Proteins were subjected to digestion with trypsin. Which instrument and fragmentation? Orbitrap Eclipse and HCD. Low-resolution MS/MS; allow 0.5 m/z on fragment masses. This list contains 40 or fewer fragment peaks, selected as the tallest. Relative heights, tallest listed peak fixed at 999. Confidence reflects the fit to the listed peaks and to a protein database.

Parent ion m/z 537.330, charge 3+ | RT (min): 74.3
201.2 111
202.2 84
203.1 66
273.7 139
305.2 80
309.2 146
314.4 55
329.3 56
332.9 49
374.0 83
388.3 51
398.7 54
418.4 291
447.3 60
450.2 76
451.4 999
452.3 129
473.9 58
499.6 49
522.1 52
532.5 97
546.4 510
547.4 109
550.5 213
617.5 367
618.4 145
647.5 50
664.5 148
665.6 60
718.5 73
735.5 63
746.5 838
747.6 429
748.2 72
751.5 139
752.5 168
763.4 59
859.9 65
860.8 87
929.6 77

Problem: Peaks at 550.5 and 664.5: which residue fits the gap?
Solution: The two peaks differ by 114.0; this matches asparagine (N), residue mass 114.0.

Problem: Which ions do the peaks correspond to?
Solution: 451.4 y1 +K[TMTpro]; 550.5 y2 +V; 664.5 y3 +N; 332.9 y3 2+; 751.5 y4 +S; 418.4 b1 +[TMTpro]-L; 546.4 b2 +Q; 617.5 b3 +A; 746.5 b4 +E; 374.0 b4 2+; 473.9 b6 2+ +IS; 532.5 y2-H2O; 647.5 y3-NH3; 929.6 b6-NH3; 452.3 y1 M+1; 547.4 b2 M+1; 618.4 b3 M+1; 665.6 y3 M+1; 747.6 b4 M+1

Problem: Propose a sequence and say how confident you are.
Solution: [TMTpro]-LQAEISNVK[TMTpro]
Confidence: 0.99

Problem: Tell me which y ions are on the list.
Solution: y1, y2, y3 and y4.